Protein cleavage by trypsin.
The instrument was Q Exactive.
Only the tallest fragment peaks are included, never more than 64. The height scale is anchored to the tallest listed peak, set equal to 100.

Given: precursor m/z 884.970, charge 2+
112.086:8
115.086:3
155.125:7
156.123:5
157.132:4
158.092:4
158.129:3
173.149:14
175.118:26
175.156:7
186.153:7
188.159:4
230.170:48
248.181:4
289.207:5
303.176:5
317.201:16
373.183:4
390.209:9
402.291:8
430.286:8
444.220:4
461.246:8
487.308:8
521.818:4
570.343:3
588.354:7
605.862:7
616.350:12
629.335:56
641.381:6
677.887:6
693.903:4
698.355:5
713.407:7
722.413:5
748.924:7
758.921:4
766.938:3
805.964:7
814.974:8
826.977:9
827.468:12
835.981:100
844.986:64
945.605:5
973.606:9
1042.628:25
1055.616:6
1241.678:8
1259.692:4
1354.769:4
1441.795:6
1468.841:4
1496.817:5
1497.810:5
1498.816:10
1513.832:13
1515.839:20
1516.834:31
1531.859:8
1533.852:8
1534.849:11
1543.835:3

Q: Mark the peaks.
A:
y1 175.118
y3 303.176
y4 390.209
y5 461.246
y7 629.335
b1 317.201
b2 430.286
b3 487.308
b4 616.350
b5 973.606
y1-NH3 158.092
y4-NH3 373.183
y5-NH3 444.220
y8-H3PO4 698.355
y9-H3PO4 1055.616
y11-H3PO4 1241.678
y12-H3PO4 1354.769
y12-H3PO4 2+ 677.887
b6-H3PO4 1042.628
b6-H3PO4 2+ 521.818
b7-H3PO4 2+ 570.343
b8-H3PO4 2+ 605.862
b9-H3PO4 2+ 641.381
b11-H3PO4 2+ 713.407
b12-H3PO4 2+ 748.924
a1 289.207
a2 402.291
a4 588.354
a5 945.605
precursor-H3PO4 2+ 835.981
imm. R-NH3 112.086
cleaved tag 230.170

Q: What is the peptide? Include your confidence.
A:
1. (tmt)-SLGEK(tmt)S(ph)PAASGAR	firm, 99%